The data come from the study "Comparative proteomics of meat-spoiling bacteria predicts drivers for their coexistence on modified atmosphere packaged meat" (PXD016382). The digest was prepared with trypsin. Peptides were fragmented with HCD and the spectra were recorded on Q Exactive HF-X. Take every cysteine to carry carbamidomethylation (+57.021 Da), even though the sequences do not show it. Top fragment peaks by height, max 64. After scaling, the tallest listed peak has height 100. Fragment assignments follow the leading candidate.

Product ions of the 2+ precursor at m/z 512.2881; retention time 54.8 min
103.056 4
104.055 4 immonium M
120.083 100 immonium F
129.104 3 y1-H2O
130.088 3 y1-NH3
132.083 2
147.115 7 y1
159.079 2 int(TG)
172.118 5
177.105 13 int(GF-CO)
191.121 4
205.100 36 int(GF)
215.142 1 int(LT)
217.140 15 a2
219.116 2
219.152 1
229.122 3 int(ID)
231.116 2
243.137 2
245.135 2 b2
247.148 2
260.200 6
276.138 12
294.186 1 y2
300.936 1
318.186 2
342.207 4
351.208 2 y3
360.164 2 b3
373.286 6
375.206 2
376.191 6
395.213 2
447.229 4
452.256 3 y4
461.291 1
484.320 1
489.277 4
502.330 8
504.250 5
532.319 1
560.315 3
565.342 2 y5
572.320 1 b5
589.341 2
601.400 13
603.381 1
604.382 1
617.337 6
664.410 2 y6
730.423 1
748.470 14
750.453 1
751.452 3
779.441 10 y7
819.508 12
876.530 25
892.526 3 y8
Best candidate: MIDVLTGFK
Chance of being right: 99%
Alternative assignments: none found
Theoretical neutral mass: 1022.5471 Da
Explained intensity: 55%
Cleavages seen: 8 of 8